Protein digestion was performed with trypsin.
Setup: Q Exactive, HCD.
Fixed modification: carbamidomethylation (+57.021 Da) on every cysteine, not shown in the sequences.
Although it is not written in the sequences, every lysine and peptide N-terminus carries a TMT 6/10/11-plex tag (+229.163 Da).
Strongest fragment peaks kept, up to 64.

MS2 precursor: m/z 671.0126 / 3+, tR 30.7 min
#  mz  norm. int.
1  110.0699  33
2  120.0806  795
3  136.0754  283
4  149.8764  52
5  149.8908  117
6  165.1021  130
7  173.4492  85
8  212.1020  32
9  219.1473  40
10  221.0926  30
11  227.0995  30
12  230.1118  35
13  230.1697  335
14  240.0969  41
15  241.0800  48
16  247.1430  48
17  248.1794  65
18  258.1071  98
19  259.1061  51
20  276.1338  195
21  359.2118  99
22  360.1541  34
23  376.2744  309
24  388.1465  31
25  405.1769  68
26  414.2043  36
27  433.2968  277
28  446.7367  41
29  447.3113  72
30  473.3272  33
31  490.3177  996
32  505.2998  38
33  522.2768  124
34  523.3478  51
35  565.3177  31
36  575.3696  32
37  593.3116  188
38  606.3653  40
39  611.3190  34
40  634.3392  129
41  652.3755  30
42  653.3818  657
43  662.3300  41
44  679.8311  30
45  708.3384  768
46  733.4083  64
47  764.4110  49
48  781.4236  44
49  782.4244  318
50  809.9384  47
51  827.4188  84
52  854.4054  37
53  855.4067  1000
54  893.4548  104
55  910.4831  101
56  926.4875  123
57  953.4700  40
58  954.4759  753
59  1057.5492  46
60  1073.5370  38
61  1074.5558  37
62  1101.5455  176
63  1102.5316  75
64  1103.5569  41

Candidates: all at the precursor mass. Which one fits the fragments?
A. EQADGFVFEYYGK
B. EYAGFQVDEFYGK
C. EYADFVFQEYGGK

Candidate C, EYADFVFQEYGGK. Compare the matched b and y ions: 3 for A, 5 for B and 14 for C.

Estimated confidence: 99%
Peak labels: imm. F 120.08; imm. Y 136.08; FV-CO internal 219.15; YG internal 221.09; QE-CO internal 230.11; intact tag 230.17; QE-H2O internal 240.10; FV internal 247.14; QE internal 258.11; FQ internal 276.13; b1+ 359.21; y1+ 376.27; FQE internal 405.18; y2+ 433.30; y6-H2O++ 446.74; y3+ 490.32; b2+ 522.28; a3+ 565.32; b3+ 593.31; y4+ 653.38; b4+ 708.34; y5-H2O+ 764.41; y5+ 782.42; b5+ 855.41; y6-NH3+ 893.45; y6+ 910.48; b6+ 954.48; y7+ 1057.55; b7+ 1101.55